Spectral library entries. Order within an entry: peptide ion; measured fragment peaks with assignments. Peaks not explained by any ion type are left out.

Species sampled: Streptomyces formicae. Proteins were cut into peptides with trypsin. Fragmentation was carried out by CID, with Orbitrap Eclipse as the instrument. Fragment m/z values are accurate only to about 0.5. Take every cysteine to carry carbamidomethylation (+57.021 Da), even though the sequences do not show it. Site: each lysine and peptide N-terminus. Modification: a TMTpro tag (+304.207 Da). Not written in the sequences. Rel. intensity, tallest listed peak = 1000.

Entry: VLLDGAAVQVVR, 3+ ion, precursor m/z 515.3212
336.30(395) "y6²⁺"
437.25(1000) "b6²⁺"
457.73(585) "y9²⁺"
472.71(929) "b7²⁺"
501.28(837) "y4"
600.38(850) "y5"
601.52(223) "y5+i"
630.55(538) "b3"
671.37(589) "y6"
873.58(172) "b6"
914.47(165) "y9"
Confidence: 99%